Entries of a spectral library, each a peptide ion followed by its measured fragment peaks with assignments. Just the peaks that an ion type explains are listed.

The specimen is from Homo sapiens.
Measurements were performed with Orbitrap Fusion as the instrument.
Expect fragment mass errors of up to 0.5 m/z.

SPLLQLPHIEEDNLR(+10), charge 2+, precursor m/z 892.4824
157.08 ... 7.1% "a2"
185.07 ... 16.8% "y1 or b2"
280.10 ... 8.1% "b3-H2O"
298.17 ... 25.8% "b3 or y2"
383.26 ... 7.7% "a4"
393.29 ... 4.9% "b4-H2O"
411.27 ... 12.9% "b4"
412.26 ... 16.2% "y3"
518.42 ... 6.6% "y8 2+"
521.39 ... 4.6% "b5-H2O"
522.29 ... 5.3% "b5-NH3"
527.30 ... 6.1% "y4"
539.31 ... 14.8% "b5"
540.30 ... 4.8% "b5 M+1"
566.93 ... 8.7% "y9 2+"
624.36 ... 4.8% "a6"
634.44 ... 4.0% "b6-H2O"
652.40 ... 6.0% "b6"
656.39 ... 4.7% "y5"
785.36 ... 8.6% "y6"
898.42 ... 9.1% "y7"
899.41 ... 4.0% "y7 M+1"
1035.47 ... 9.6% "y8"
1114.51 ... 5.0% "y9-H2O"
1132.53 ... 100.0% "y9"
1133.50 ... 46.0% "y9 M+1"
1245.58 ... 20.5% "y10"
1246.61 ... 11.4% "y10 M+1"
1356.62 ... 7.6% "y11-NH3"
1357.62 ... 4.5% "y11-NH3 M+1"
1373.64 ... 14.0% "y11"
1374.63 ... 9.1% "y11 M+1"
Conf.: almost certain

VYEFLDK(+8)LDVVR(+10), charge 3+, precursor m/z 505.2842
136.02 ... 100.0% "immonium Y"
167.05 ... 4.1% "y1-H2O"
185.15 ... 25.2% "y1"
235.10 ... 40.9% "a2"
263.09 ... 8.3% "b2"
284.13 ... 4.4% "y2"
374.36 ... 9.6% "y6 2+"
383.25 ... 25.4% "y3"
488.36 ... 13.4% "y8 2+"
498.29 ... 24.1% "y4"
499.29 ... 6.2% "y4 M+1"
561.95 ... 22.1% "y9 2+"
611.35 ... 34.1% "y5"
612.35 ... 9.6% "y5 M+1"
617.48 ... 13.9% "y10-H2O 2+"
626.47 ... 12.9% "y10 2+"
707.95 ... 7.2% "y11 2+"
747.46 ... 30.7% "y6"
748.44 ... 8.2% "y6 M+1"
862.46 ... 46.3% "y7"
863.44 ... 16.8% "y7 M+1"
975.54 ... 24.3% "y8"
976.51 ... 11.0% "y8 M+1"
1122.61 ... 13.3% "y9"
1123.60 ... 7.4% "y9 M+1"
Conf.: almost certain

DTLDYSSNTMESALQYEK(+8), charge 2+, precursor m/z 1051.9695
189.16 ... 57.4% "a2"
199.07 ... 29.9% "b2-H2O"
217.14 ... 100.0% "b2"
266.17 ... 31.5% "y2-H2O"
284.23 ... 40.2% "y2"
312.19 ... 70.9% "b3-H2O"
330.21 ... 43.8% "b3"
427.24 ... 32.4% "b4-H2O"
445.21 ... 95.1% "b4"
446.22 ... 28.6% "b4 M+1"
447.27 ... 86.9% "y3"
448.28 ... 24.1% "y3 M+1"
557.27 ... 27.5% "y4-H2O"
558.30 ... 48.6% "y4-NH3"
575.32 ... 65.8% "y4"
576.28 ... 17.1% "y4 M+1"
590.25 ... 16.3% "b5-H2O"
608.29 ... 17.3% "b5"
688.39 ... 61.4% "y5"
689.39 ... 21.2% "y5 M+1"
759.41 ... 33.5% "y6"
760.43 ... 19.6% "y6 M+1"
846.47 ... 69.6% "y7"
847.43 ... 34.6% "y7 M+1"
975.48 ... 54.4% "y8"
976.49 ... 33.1% "y8 M+1"
1106.48 ... 52.0% "y9"
1107.45 ... 42.4% "y9 M+1"
1207.51 ... 39.2% "y10"
1208.51 ... 32.4% "y10 M+1"
1304.53 ... 14.8% "y11-NH3"
1321.51 ... 31.4% "y11"
1322.55 ... 27.8% "y11 M+1"
1408.52 ... 51.3% "y12"
1409.53 ... 46.8% "y12 M+1"
1495.61 ... 76.6% "y13"
1496.60 ... 69.2% "y13 M+1"
1658.64 ... 17.7% "y14"
1659.63 ... 21.1% "y14 M+1"
Conf.: almost certain

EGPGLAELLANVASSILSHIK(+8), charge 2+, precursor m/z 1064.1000
169.09 ... 26.2% "b2-H2O"
187.15 ... 27.5% "b2"
268.14 ... 39.4% "y2"
323.14 ... 43.4% "b4-H2O"
341.26 ... 27.7% "b4"
405.30 ... 29.3% "y3"
436.18 ... 53.8% "b5-H2O"
454.24 ... 33.1% "b5"
492.26 ... 28.6% "y4"
507.28 ... 43.1% "b6-H2O"
525.26 ... 30.2% "b6"
636.31 ... 48.1% "b7-H2O"
654.30 ... 32.3% "b7"
718.50 ... 24.1% "y6"
749.44 ... 27.3% "b8-H2O"
767.45 ... 26.1% "b8"
805.51 ... 26.1% "y7"
892.55 ... 35.6% "y8"
963.50 ... 67.6% "y9"
964.42 ... 26.0% "y9 M+1"
1176.64 ... 71.0% "y11"
1177.62 ... 31.9% "y11 M+1"
1247.66 ... 100.0% "y12"
1248.64 ... 50.4% "y12 M+1"
1360.77 ... 74.0% "y13"
1361.81 ... 43.7% "y13 M+1"
1473.82 ... 54.9% "y14"
1474.78 ... 25.0% "y14 M+1"
1602.82 ... 40.6% "y15"
1603.84 ... 37.2% "y15 M+1"
1673.89 ... 44.3% "y16"
1674.85 ... 32.0% "y16 M+1"
Conf.: almost certain